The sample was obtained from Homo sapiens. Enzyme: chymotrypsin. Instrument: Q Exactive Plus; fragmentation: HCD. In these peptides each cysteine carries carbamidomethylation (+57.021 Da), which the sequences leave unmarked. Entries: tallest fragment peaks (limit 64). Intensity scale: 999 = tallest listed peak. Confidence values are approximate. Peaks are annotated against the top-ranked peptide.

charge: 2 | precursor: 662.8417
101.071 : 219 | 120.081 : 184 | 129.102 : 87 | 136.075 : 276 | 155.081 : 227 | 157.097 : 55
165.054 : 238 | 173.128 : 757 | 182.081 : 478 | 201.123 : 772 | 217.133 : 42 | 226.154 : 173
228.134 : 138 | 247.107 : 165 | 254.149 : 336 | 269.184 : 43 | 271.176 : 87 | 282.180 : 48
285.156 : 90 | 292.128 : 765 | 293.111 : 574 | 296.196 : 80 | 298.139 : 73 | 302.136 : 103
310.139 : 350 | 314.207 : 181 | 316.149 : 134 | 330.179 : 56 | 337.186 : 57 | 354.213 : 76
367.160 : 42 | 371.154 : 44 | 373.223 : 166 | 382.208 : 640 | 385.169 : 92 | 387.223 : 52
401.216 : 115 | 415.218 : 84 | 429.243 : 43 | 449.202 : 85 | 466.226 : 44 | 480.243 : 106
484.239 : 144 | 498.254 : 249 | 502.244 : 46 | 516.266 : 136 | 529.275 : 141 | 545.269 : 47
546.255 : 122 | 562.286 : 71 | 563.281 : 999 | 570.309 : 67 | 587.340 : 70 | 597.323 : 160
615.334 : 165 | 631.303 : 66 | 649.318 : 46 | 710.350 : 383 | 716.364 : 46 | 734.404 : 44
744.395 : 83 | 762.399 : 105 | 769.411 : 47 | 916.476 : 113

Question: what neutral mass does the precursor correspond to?
It comes to 1323.669 Da, via (m/z − 1.00728) × 2.

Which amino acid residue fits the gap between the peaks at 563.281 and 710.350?
A gap of 147.069 fits phenylalanine (F), residue mass 147.068.

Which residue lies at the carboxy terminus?
Tyrosine (Y).

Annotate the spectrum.
101.071,imm. Q
120.081,imm. F
129.102,internal GV-CO
136.075,imm. Y
155.081,internal PG
157.097,internal GV
173.128,a2
182.081,y1
201.123,b2
228.134,internal VQ
254.149,internal PGV
285.156,internal GVQ
292.128,y2-H2O
293.111,y2-NH3
296.196,b3-H2O
298.139,internal LSD-H2O
302.136,internal SDV
310.139,y2
314.207,b3
316.149,internal LSD
382.208,internal PGVQ
401.216,internal VFPG
415.218,internal LSDV
449.202,y4-NH3
466.226,y4
498.254,b5-H2O
516.266,b5
546.255,y5-NH3
563.281,y5
587.340,a6
597.323,b6-H2O
615.334,b6
710.350,y6
734.404,a7
744.395,b7-H2O
762.399,b7
916.476,b9

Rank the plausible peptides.
SLLSDVFPGVQY
Estimated confidence: 99%

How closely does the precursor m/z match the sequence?
theoretical_mz=662.8428; error=-1.7 ppm.

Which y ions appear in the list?
y1, y2, y4, y5 and y6.

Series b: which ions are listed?
b2, b3, b5, b6, b7 and b9.

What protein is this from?
Cytoplasmic dynein 1 heavy chain 1 (DYNC1H1, Q14204), residues 2159 to 2170.